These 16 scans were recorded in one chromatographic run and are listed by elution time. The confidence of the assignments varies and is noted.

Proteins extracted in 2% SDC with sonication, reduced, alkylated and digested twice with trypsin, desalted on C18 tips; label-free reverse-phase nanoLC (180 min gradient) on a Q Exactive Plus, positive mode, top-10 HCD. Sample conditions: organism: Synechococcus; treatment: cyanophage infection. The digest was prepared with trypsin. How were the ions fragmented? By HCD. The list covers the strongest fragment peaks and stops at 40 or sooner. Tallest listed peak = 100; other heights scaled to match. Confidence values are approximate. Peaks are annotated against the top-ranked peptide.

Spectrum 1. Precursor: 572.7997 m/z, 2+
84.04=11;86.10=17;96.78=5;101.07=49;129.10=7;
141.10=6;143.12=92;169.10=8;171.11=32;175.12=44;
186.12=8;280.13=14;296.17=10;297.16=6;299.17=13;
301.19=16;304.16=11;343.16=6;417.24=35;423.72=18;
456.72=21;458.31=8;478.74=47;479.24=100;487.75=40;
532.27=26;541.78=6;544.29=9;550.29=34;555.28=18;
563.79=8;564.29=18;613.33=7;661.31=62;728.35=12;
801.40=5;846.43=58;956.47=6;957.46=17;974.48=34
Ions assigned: 175.12: y1 +R | 304.16: y2 +E | 417.24: y3 +I | 532.27: y4 +D | 661.31: y5 +E | 846.43: y6 +K(+57.02) | 423.72: y6^2+ | 974.48: y7 +Q | 487.75: y7^2+ | 544.29: y8^2+ +I | 171.11: b2 +GI | 299.17: b3 +Q | 613.33: b5 +K(+57.02)E | 728.35: b6 +D | 957.46: y7-NH3 | 478.74: y7-H2O^2+ | 479.24: y7-NH3^2+ | 143.12: a2 | 563.79: parent-H2O^2+ | 564.29: parent-NH3^2+ | 84.04: Imm-E-H2O | 86.10: Imm-L/I | 101.07: Imm-Q
Putative peptide: GIQK(+57.02)EDIER
ID confidence: 75%
Alternative assignments: none

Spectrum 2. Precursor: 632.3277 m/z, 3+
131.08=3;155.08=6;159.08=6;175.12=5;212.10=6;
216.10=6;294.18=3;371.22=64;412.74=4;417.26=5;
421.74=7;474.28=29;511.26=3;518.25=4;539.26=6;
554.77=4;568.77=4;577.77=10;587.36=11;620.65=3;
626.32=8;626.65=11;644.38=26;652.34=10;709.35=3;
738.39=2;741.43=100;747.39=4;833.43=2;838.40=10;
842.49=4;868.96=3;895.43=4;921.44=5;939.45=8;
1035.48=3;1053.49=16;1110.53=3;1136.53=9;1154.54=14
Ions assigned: 175.12: y1 +R | 417.26: y3 +GK(+57.02) | 474.28: y4 +G | 587.36: y5 +L | 294.18: y5^2+ | 644.38: y6 +G | 741.43: y7 +P | 371.22: y7^2+ | 842.49: y8 +T | 421.74: y8^2+ | 747.39: y14^2+ | 833.43: y16^2+ +TA | 868.96: y17^2+ +A | 159.08: b2 +AS | 539.26: b6 | 652.34: b7 +I | 838.40: b9 +GE | 939.45: b10 +T | 1053.49: b11 +N | 1154.54: b12 +T | 577.77: b12^2+ | 412.74: y8-H2O^2+ | 738.39: y14-H2O^2+ | 212.10: b3-H2O | 921.44: b10-H2O | 1035.48: b11-H2O | 518.25: b11-H2O^2+ | 1136.53: b12-H2O | 568.77: b12-H2O^2+ | 131.08: a2 | 511.26: a6 | 626.32: parent-H2O^3+ | 626.65: parent-NH3^3+ | 155.08: internal-PG | 216.10: internal-TN
Putative peptide: ASATAHIGETNTPGLGGK(+57.02)R
ID confidence: 75%
Alternative assignments: none

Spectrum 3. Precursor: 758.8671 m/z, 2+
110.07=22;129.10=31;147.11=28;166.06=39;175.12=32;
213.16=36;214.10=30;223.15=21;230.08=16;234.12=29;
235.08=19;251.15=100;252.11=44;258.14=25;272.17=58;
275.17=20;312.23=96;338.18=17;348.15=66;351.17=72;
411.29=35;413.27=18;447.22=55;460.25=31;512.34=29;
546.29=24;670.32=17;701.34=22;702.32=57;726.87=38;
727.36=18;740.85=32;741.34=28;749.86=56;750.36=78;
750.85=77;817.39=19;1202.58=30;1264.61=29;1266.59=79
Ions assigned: 147.11: y1 +K | 1264.61: y13 | 701.34: y14^2+ +H | 252.11: b2 +NH | 129.10: y1-H2O | 235.08: b2-NH3 | 749.86: parent-NH3^2+ | 110.07: Imm-H | 750.36: parent-NH3^2+ iso1
Putative peptide: NHGTAATASMADQLK via the M+1 peak
ID confidence: 60%
Alternative assignments: none

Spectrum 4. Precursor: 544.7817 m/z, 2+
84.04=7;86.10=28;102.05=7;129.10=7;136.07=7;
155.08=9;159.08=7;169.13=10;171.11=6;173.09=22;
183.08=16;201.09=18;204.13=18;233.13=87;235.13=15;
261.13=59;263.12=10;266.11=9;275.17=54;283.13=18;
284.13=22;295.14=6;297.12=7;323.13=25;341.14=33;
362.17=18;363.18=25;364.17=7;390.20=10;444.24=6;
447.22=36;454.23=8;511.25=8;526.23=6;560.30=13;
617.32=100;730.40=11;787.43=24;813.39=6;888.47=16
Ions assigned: none made
Putative peptide: unknown

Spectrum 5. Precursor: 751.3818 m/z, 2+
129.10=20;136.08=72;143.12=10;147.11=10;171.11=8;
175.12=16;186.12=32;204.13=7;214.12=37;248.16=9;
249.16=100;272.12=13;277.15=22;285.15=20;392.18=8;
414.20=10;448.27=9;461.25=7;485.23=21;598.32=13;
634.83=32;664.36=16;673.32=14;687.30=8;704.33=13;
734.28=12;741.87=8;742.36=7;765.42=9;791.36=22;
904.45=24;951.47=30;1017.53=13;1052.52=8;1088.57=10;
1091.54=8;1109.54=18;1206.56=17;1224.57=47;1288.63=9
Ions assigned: 704.33: y6 | 791.36: y7 +S | 904.45: y8 +I | 1017.53: y9 +I | 1088.57: y10 +A | 1288.63: y12 +AE | 214.12: b2 +NV | 285.15: b3 +A | 414.20: b4 +E | 485.23: b5 +A | 598.32: b6 +I | 687.30: y6-NH3 | 186.12: a2 | 272.12: internal-AEA
Putative peptide: NVAEAIISK(+57.02)NQGNS
ID confidence: 70%
Alternative assignments: none

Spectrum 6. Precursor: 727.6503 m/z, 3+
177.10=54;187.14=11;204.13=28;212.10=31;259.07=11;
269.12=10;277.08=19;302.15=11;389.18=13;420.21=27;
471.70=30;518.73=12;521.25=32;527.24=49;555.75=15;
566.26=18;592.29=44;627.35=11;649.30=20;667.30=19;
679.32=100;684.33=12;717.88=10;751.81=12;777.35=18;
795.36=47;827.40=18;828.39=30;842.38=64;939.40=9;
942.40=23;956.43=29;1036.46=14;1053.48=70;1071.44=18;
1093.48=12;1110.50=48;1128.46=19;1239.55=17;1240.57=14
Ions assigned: 204.13: y2 +GK | 420.21: y4 +SE | 521.25: y5 +T | 592.29: y6 +A | 679.32: y7 +S | 842.38: y8 +Y | 956.43: y9 +N | 1053.48: y10 +P | 527.24: y10^2+ | 1110.50: y11 +G | 555.75: y11^2+ | 1239.55: y12 +E | 302.15: b2 +(+57.02)-FP | 566.26: b4 +YT | 667.30: b5 +T | 795.36: b6 +Q | 942.40: b7 +M(+15.99) | 1071.44: b8 +E | 1128.46: b9 +G | 939.40: y9-NH3 | 1036.46: y10-NH3 | 518.73: y10-NH3^2+ | 1093.48: y11-NH3 | 649.30: b5-H2O | 777.35: b6-H2O | 177.10: a1 | 212.10: internal-PN | 259.07: internal-M(+15.99)E-H2O | 269.12: internal-GPN | 277.08: internal-M(+15.99)E
Putative peptide: (+57.02)-FPYTTQM(+15.99)EGPNYSATSEGK
ID confidence: 65%
Alternative assignments: none

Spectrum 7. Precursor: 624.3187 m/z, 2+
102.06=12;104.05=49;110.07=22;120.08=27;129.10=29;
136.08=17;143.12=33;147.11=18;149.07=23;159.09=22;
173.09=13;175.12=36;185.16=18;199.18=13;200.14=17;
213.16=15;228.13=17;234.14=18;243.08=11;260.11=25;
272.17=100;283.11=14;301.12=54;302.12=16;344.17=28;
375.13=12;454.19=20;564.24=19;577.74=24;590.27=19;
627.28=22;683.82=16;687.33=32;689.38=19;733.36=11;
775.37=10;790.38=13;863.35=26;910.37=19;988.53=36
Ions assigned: 147.11: y1 +K | 689.38: y6 | 988.53: y9 +DAI | 260.11: b2 +MQ | 375.13: b3 +D | 129.10: y1-H2O | 243.08: b2-NH3 | 104.05: Imm-M
Putative peptide: MQDAITNVIN(+0.98)K
ID confidence: 40%
Alternative assignments: MQDAITN(+0.98)VINK (30%)

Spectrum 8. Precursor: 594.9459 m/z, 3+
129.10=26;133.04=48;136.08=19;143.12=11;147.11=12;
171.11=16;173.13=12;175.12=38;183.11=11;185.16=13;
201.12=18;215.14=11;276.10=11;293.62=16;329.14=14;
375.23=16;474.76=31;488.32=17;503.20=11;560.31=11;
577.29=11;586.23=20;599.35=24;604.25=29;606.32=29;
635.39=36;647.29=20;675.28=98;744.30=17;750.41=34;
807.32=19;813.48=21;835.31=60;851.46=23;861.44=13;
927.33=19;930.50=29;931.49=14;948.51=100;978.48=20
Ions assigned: 175.12: y1 +R | 375.23: y3 +SI | 488.32: y4 +L | 635.39: y5 +F | 750.41: y6 +D | 851.46: y7 +T | 948.51: y8 +P | 474.76: y8^2+ | 503.20: b3 +(+57.02)-RC(+57.02)E | 604.25: b4 +T | 675.28: b5 +A | 835.31: b6 +C(+57.02) | 930.50: y8-H2O | 931.49: y8-NH3 | 586.23: b4-H2O | 293.62: b4-H2O^2+ | 329.14: b5-H2O^2+ | 647.29: a5 | 807.32: a6 | 173.13: internal-LS-CO | 183.11: internal-LS-H2O | 201.12: internal-LS | 133.04: Imm-C(cam)
Putative peptide: (+57.02)-RC(+57.02)ETAC(+57.02)PTDFLSIR
ID confidence: 70%
Alternative assignments: none

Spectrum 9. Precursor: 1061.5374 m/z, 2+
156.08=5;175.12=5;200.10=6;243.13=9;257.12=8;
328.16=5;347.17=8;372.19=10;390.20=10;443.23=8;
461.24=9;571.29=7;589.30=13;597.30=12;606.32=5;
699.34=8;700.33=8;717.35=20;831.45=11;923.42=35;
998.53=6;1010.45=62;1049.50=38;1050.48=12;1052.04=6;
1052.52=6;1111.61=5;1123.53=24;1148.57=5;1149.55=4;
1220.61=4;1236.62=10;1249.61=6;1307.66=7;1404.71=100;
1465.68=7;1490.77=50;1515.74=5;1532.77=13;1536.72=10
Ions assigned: 175.12: y1 +R | 597.30: y5 | 923.42: y9 | 1010.45: y10 +S | 1123.53: y11 +I | 1236.62: y12 +L | 1307.66: y13 +A | 1404.71: y14 +P | 1532.77: y15 +Q | 243.13: b2 +EL | 390.20: b3 +F | 461.24: b4 +A | 589.30: b5 +Q | 717.35: b6 +Q | 998.53: b9 +PAL | 1111.61: b10 +I | 1515.74: y15-NH3 | 372.19: b3-H2O | 443.23: b4-H2O | 571.29: b5-H2O | 699.34: b6-H2O | 700.33: b6-NH3 | 1052.52: parent-NH3^2+ | 200.10: internal-AQ | 257.12: internal-QQ | 328.16: internal-AQQ | 347.17: internal-FAQ
Putative peptide: ELFAQQPALISPGGN(+0.98)AYTSR via the M+1 peak
ID confidence: 90%
Alternative assignments: none
Bond coverage: 12 of 19

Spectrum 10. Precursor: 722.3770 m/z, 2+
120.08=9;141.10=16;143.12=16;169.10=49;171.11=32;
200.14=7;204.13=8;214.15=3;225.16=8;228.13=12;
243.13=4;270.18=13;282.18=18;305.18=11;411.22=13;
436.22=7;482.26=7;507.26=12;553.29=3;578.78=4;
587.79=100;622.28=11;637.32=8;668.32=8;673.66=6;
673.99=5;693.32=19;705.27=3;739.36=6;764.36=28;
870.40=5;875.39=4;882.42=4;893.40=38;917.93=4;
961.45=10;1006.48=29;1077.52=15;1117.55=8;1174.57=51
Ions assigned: none made
Putative peptide: unidentified

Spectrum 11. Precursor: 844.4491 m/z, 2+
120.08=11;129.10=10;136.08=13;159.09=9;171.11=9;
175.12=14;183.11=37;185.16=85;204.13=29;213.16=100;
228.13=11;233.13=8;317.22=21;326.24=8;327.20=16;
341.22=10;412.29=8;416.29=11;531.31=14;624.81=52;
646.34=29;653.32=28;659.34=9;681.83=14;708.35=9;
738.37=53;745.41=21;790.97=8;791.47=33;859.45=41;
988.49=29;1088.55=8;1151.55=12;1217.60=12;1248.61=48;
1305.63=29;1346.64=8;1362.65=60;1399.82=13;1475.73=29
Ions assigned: none made
Putative peptide: unknown

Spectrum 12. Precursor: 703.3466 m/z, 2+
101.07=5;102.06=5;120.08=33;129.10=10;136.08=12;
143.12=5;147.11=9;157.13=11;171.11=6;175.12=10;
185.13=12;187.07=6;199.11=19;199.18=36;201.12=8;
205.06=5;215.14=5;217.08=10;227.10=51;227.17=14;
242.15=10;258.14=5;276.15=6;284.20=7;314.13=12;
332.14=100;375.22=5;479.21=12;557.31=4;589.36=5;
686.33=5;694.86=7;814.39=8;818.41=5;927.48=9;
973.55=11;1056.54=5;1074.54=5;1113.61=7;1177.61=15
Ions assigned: 332.14: y3 +PES | 479.21: y4 +F | 185.13: b2 +LA | 686.33: b7 | 814.39: b8 +Q | 927.48: b9 +L | 1074.54: b10 +F | 217.08: y2-H2O | 314.13: y3-H2O | 1056.54: b10-H2O | 157.13: a2 | 187.07: internal-EG | 199.11: internal-PE-CO | 201.12: internal-SI | 227.10: internal-PE | 242.15: internal-IQ | 101.07: Imm-Q | 102.06: Imm-E | 120.08: Imm-F
Putative peptide: LAEGN(+0.98)SIQLFPES
ID confidence: 80%
Alternative assignments: none

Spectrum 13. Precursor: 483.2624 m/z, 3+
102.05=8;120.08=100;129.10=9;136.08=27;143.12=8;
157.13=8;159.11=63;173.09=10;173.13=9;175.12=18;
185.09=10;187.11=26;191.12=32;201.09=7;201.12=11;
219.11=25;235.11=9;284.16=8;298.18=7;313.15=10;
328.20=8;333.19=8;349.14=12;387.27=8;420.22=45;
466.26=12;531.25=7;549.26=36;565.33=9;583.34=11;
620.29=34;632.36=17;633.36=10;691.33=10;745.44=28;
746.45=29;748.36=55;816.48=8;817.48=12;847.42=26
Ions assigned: none made
Putative peptide: no reliable match

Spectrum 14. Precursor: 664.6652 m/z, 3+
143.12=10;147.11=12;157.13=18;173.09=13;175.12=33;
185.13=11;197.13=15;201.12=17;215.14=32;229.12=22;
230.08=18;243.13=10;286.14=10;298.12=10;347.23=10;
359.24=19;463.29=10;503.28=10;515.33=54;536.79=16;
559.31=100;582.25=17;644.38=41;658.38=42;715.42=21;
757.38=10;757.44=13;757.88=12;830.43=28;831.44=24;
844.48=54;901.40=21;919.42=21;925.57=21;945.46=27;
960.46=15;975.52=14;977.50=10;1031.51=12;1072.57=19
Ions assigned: 147.11: y1 +K | 347.23: y3 +TV | 559.31: y5 +PD | 658.38: y6 +V | 757.44: y7 +V | 844.48: y8 +S | 975.52: y9 +M | 1072.57: y10 +P | 536.79: y10^2+ | 229.12: b2 +LD | 286.14: b3 +G | 919.42: b9 | 901.40: b9-H2O | 201.12: a2 | 197.13: internal-VP
Putative peptide: LDGFDLGNSPMSVVPDTVK via the M+1 peak
ID confidence: 99%
Alternative assignments: none
Bond coverage: 10 of 18

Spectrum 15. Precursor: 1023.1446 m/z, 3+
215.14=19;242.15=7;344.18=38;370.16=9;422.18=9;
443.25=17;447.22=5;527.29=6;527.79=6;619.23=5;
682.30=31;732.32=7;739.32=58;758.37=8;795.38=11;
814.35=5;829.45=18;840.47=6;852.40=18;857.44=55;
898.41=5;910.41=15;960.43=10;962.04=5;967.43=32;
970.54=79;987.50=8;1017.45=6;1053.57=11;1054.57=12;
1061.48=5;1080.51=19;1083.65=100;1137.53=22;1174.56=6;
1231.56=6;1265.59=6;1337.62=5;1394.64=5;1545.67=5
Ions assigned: none made
Putative peptide: no peptide assigned

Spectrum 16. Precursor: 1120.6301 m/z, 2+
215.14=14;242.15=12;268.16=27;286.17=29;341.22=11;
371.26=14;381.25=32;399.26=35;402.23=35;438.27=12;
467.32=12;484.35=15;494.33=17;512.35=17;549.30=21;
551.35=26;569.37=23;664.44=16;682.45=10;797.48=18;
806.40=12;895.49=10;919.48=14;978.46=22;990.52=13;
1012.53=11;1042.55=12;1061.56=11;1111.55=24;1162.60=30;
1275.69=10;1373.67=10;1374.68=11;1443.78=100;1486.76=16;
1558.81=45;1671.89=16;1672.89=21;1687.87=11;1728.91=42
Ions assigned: none made
Putative peptide: unidentified